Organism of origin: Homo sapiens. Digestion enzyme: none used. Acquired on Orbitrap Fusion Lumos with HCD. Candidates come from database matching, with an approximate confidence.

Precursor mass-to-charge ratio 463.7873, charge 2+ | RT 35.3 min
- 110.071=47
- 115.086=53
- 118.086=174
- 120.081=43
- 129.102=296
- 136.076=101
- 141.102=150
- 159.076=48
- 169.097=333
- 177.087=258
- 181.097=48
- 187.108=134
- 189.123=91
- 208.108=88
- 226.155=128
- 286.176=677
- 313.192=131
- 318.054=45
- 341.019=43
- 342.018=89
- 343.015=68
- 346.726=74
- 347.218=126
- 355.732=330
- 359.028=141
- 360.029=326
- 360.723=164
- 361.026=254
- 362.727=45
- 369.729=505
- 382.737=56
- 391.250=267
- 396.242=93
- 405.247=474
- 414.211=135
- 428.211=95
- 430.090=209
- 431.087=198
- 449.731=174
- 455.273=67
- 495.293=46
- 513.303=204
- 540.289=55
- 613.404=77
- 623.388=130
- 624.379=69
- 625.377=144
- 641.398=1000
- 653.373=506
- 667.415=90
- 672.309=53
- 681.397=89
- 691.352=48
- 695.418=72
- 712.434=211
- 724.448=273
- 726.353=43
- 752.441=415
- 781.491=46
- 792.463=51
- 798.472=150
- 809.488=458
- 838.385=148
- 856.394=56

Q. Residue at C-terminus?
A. Valine, i.e. V.

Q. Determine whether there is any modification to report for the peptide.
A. None.

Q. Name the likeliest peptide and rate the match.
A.
1. KPKSSLPAV | very high, 99%

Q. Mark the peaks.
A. y1 at 118.086, y2 at 189.123, b2 at 226.155, y3 at 286.176, b7-H2O^2+ at 360.723, b7^2+ at 369.729, b8-H2O^2+ at 396.242, b8^2+ at 405.247, precursor-NH3^2+ at 455.273, PKSSL internal at 513.303, a6 at 613.404, b6-H2O at 623.388, b6 at 641.398, a8 at 781.491, b8-NH3 at 792.463, y8 at 798.472, b8 at 809.488